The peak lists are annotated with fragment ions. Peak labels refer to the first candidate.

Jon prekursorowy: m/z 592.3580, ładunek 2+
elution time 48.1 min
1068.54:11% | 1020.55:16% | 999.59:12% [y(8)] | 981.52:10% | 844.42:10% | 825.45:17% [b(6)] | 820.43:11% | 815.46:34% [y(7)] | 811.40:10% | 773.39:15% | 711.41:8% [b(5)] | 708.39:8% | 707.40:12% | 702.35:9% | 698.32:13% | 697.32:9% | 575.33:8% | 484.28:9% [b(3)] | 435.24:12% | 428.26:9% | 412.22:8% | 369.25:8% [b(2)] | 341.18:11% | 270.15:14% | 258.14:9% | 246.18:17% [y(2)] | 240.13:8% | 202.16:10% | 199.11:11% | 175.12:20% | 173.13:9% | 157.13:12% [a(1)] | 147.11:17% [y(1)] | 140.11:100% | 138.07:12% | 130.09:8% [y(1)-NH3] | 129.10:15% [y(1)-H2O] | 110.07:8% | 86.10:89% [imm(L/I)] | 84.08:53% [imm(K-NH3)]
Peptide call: K[Propionyl]K[Propionyl]DINNIVK (confidence 75%) / [Propionyl]-KK[Propionyl]DINNIVK (confidence 10%)
The site of the modification is ambiguous.
Neutral mass: 1182.701 Da

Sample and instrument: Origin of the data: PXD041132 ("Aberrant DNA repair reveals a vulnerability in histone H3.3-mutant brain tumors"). Biological source: Homo sapiens. Sample details: strain: U2OS; material: cells (histone gel bands from total extract). Cleavage enzyme: trypsin. Data were collected with HCD fragmentation on Q Exactive HF.